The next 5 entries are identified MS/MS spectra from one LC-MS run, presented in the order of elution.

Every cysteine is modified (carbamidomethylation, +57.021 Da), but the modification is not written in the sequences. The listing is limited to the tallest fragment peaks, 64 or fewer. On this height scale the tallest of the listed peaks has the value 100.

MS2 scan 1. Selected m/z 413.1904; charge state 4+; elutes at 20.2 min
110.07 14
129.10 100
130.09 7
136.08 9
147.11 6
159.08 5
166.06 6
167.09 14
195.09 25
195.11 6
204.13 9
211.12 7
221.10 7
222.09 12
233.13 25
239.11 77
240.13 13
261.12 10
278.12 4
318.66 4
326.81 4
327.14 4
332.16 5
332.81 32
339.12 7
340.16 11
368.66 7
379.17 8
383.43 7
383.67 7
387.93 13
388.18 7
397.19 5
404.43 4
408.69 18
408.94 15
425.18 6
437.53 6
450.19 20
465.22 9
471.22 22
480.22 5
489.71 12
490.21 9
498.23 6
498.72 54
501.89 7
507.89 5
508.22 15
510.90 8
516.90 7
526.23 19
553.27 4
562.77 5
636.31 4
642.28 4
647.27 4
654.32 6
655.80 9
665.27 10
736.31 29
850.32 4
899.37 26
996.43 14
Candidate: THTGEKPYQCIVCG 0.99
Modified residues: only the fixed ones; Chemical formula: C69H108N20O23S2; Precursor mass error: -0.8 ppm
Marked peaks: 110.07 [H immonium], 136.08 [Y immonium], 211.12 [a2], 221.10 [b2-H2O], 239.11 [b2], 318.66 [b6-H2O 2+], 340.16 [b3], 379.17 [b4-H2O], 387.93 [y13 4+], 388.18 [y13 4+ iso1], 408.69 [p-H2O 4+], 408.94 [p-NH3 4+], 425.18 [int HTGE], 498.23 [a5], 508.22 [b5-H2O], 516.90 [y13 3+], 526.23 [b5], 562.77 [y9 2+], 636.31 [b6-H2O], 654.32 [b6], 655.80 [y11 2+], 736.31 [y6], 899.37 [y7], 996.43 [y8]

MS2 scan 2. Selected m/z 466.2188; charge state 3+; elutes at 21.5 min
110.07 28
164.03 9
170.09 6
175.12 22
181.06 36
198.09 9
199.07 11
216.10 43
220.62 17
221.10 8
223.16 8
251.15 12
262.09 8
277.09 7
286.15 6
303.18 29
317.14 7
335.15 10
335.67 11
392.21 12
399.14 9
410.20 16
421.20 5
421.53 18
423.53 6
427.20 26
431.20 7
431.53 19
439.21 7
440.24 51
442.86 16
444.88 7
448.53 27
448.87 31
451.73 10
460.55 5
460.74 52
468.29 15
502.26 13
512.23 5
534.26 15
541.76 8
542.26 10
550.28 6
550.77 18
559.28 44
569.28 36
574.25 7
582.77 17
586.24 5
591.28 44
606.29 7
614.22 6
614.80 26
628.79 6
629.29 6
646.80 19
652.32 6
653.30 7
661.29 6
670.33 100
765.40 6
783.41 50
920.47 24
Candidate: SQNM(+15.99)HLTEHQR 0.99
Modified residues: oxidation on M4; Chemical formula: C55H89N21O20S; Precursor mass error: +2.3 ppm
Marked peaks: 110.07 [H immonium], 175.12 [y1], 198.09 [b2-H2O], 199.07 [b2-NH3], 216.10 [b2], 220.62 [y3 2+], 223.16 [int HL-CO], 251.15 [int HL], 262.09 [int NM(+15.99)], 286.15 [y2-NH3], 303.18 [y2], 335.67 [y5 2+], 392.21 [y6 2+], 399.14 [int NM(+15.99)H], 440.24 [y3], 451.73 [y7-H2O 2+], 460.74 [y7 2+], 502.26 [y8-CH4SO 2+], 512.23 [int NM(+15.99)HL], 534.26 [y8 2+], 559.28 [y9-CH4SO 2+], 569.28 [y4], 582.77 [y9-NH3 2+], 591.28 [y9 2+], 646.80 [y10-NH3 2+], 652.32 [y5-H2O], 653.30 [y5-NH3], 670.33 [y5], 765.40 [y6-H2O], 783.41 [y6], 920.47 [y7]

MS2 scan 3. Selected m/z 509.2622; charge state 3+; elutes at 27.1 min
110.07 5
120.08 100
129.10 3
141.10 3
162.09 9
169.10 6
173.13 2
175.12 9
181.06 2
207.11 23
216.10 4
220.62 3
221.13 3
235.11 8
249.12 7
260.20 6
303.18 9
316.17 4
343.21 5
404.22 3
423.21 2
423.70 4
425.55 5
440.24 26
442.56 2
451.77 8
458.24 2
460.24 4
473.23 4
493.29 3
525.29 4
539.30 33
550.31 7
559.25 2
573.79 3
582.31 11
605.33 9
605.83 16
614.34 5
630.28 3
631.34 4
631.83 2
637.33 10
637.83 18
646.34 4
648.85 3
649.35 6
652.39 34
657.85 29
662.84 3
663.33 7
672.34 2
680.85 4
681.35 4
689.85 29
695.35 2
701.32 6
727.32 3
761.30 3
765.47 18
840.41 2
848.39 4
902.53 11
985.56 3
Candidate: FSQNM(+15.99)HLIVHQR 0.99
Modified residues: oxidation on M5; Chemical formula: C66H104N22O18S; Precursor mass error: +1.8 ppm
Marked peaks: 110.07 [H immonium], 120.08 [F immonium], 175.12 [y1], 207.11 [a2], 216.10 [int SQ], 220.62 [y3 2+], 235.11 [b2], 303.18 [y2], 423.21 [y3-NH3], 440.24 [y3], 451.77 [y7 2+], 460.24 [y11 3+], 493.29 [y8-CH4SO 2+], 525.29 [y8 2+], 539.30 [y4], 550.31 [y9-CH4SO 2+], 573.79 [y9-NH3 2+], 582.31 [y9 2+], 614.34 [y10-CH4SO 2+], 637.83 [y10-NH3 2+], 646.34 [y10 2+], 652.39 [y5], 657.85 [y11-CH4SO 2+], 680.85 [y11-H2O 2+], 681.35 [y11-NH3 2+], 689.85 [y11 2+], 761.30 [b6], 765.47 [y6], 902.53 [y7], 985.56 [y8-CH4SO]

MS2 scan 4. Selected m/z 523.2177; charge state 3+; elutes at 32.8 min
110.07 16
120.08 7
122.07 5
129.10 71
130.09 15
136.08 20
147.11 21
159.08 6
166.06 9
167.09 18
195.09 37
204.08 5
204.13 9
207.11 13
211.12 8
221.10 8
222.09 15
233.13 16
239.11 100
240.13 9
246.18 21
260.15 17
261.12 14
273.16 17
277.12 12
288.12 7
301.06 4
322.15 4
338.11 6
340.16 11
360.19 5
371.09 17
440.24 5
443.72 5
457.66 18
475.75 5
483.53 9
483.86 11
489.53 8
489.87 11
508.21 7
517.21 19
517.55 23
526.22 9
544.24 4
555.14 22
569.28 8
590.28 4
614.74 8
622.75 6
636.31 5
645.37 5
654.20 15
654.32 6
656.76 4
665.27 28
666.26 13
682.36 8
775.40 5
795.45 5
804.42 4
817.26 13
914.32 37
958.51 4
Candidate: THTGEKPYVCSEC 0.90
Modified residues: only the fixed ones; Chemical formula: C64H98N18O24S2; Precursor mass error: -8.3 ppm
Marked peaks: 110.07 [H immonium], 136.08 [Y immonium], 211.12 [a2], 221.10 [b2-H2O], 239.11 [b2], 288.12 [int TGE], 322.15 [b3-H2O], 340.16 [b3], 360.19 [int PYV], 508.21 [b5-H2O], 517.21 [p-H2O 3+], 517.55 [p-NH3 3+], 526.22 [b5], 636.31 [b6-H2O], 654.32 [b6], 656.76 [y11-NH3 2+]

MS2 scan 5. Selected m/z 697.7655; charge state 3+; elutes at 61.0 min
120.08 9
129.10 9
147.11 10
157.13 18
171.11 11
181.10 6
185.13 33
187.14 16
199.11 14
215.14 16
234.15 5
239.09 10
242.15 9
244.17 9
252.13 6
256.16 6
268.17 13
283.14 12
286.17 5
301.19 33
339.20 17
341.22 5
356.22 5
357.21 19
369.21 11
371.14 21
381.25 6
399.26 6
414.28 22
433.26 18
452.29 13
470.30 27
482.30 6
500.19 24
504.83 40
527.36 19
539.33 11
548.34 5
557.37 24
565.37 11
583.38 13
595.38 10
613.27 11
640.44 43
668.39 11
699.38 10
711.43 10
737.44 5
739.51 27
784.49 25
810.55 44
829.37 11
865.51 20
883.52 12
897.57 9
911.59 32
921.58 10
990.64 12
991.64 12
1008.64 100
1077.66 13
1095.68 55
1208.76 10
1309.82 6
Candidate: LAATLIQATLSPTAVLILGPK 0.99
Modified residues: none; Chemical formula: C97H171N23O27; Precursor mass error: +1.5 ppm
Marked peaks: 129.10 [y1-H2O], 147.11 [y1], 157.13 [a2], 171.11 [int AV], 181.10 [int PT-H2O], 185.13 [b2], 187.14 [int TL-CO], 199.11 [int PT], 215.14 [int TL], 242.15 [int IQ], 244.17 [y2], 256.16 [b3], 268.17 [int LGP], 286.17 [int ATL], 301.19 [y3], 339.20 [b4-H2O], 357.21 [b4], 369.21 [int PTAV], 381.25 [int ILGP], 399.26 [int ATLI], 414.28 [y4], 452.29 [b5-H2O], 470.30 [b5], 482.30 [int PTAVL], 504.83 [y10 2+], 527.36 [y5], 539.33 [y11-H2O 2+], 548.34 [y11 2+], 565.37 [b6-H2O], 583.38 [b6], 595.38 [int PTAVLI], 640.44 [y6], 711.43 [b7], 739.51 [y7], 810.55 [y8], 865.51 [b9-H2O], 883.52 [b9], 911.59 [y9], 990.64 [y10-H2O], 991.64 [y10-H2O iso1], 1008.64 [y10], 1077.66 [y11-H2O], 1095.68 [y11], 1208.76 [y12], 1309.82 [y13]

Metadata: The sample was taken from Homo sapiens. Fragmentation | HCD.